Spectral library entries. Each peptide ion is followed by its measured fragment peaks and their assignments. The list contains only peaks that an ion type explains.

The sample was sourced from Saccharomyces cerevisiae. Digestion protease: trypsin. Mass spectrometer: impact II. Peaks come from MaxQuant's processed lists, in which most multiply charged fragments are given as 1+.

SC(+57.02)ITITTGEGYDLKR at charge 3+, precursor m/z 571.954
220.08,19.0[a2]  248.07,46.4[b2]  361.15,13.3[b3]  376.21,15.1[y6²⁺]  531.32,11.1[y4]  557.28,14.8[b5-H2O]  733.89,21.9[y13²⁺]  751.41,49.0[y6]  937.48,29.1[y8]  938.48,29.3[y8 M+1]
1038.52,87.2[y9]  1139.57,100.0[y10]  1353.70,80.8[y12]
Conf.: very strong

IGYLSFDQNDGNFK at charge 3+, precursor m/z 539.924
207.11,18.1[int SF-CO]  221.09,11.9[int GY]  230.08,6.5[int ND]  235.11,17.2[int SF]  263.10,11.7[int FD]  277.15,10.6[y2-NH3]  287.10,12.3[int NDG]  294.18,41.0[y2]  334.18,100.0[b3]  364.19,11.4[int YLS]
402.69,13.4[y7-H2O²⁺]  421.21,26.5[int GYLS]  434.17,6.6[int DGNF]  448.22,9.2[y4-NH3]  463.22,9.9[int LSFD]  465.24,44.7[y4]  516.29,15.7[b5-H2O]  534.23,11.3[y9-NH3²⁺]  534.29,9.5[b5]  563.24,10.5[y5-NH3]
580.27,63.7[y5]  663.34,8.6[b6-H2O]  677.28,21.8[y6-NH3]  694.31,89.8[y6]  796.39,7.8[b7]  805.34,27.2[y7-NH3]  822.38,18.6[y7]  920.38,17.6[y8-NH3]  937.40,29.2[y8]  1084.47,11.6[y9]
1171.49,6.3[y10]
Conf.: very strong

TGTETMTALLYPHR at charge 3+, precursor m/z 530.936
205.12,4.6[y3²⁺]  233.09,6.5[int TM]  235.12,5.7[int PH]  242.11,9.1[b3-H2O]  260.12,8.0[b3]  278.14,4.8[y4-NH3²⁺]  286.18,5.6[int TAL]  295.15,10.0[y2-NH3]  304.13,5.6[int MTA]  312.18,12.9[y2]
314.13,8.5[int TET-H2O]  332.14,9.0[int TET]  362.14,5.2[int ETM]  371.16,9.6[b4-H2O]  389.17,13.7[b4]  392.20,13.0[y3-NH3]  399.26,3.9[int TALL]  409.23,100.0[y3]  472.21,20.9[b5-H2O]  490.21,3.9[b5]
555.27,8.0[y4-NH3]  572.30,94.0[y4]  603.24,6.0[b6-H2O]  685.38,80.4[y5]  704.29,5.1[b7-H2O]  775.33,14.4[b8-H2O]  793.34,7.6[b8]  798.46,27.3[y6]  869.50,32.6[y7]  888.41,5.6[b9-H2O]
970.55,16.9[y8]  1101.58,3.5[y9]
Conf.: very strong